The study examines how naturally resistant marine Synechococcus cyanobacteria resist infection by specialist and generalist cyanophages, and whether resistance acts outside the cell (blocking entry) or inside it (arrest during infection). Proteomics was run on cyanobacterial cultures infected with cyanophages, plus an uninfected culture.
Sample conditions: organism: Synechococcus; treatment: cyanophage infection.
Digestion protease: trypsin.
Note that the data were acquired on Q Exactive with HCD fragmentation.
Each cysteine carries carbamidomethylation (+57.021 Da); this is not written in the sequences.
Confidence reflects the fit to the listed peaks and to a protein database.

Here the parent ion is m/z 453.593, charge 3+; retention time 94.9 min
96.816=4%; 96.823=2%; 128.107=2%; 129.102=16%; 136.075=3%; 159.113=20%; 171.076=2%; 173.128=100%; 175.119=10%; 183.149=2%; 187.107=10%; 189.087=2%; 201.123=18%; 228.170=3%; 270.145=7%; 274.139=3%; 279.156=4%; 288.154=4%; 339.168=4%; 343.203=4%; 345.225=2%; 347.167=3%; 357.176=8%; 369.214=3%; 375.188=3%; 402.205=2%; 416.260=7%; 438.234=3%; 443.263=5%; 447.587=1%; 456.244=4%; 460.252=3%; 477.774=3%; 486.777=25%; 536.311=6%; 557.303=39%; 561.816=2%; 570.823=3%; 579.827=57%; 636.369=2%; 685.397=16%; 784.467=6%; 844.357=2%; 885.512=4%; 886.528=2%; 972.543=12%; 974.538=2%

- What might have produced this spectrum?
  SLSVSTVKPLGDR
Probability: 99%

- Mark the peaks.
  173.128 a2+, 579.827 y11++, 557.303 y5+, 486.777 y9++, 159.113 internal-SV-CO, 201.123 b2+, 685.397 y6+, 972.543 y9+, 187.107 internal-SV, 175.119 y1+, 270.145 b3-H2O+, 536.311 y10++, 784.467 y7+, 443.263 y8++, 279.156 y5++, 456.244 b5-H2O+, 343.203 y6++, 288.154 b3+, 885.512 y8+, 570.823 y11-H2O++, 228.170 internal-VK, 274.139 internal-SVS, 347.167 y3+, 460.252 y4+, 369.214 b4-H2O+, 375.188 internal-SVST, 477.774 y9-H2O++, 636.369 y12++, 189.087 internal-ST, 171.076 internal-ST-H2O, 447.587 prec-H2O+++

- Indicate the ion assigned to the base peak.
  m/z: 173.128 | Ion: a2+ | Description: the first 2 residues (SL), charge 1+, minus CO

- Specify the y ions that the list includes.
  y1, y3, y4, y5, y6, y7, y8, y9, y10, y11 and y12.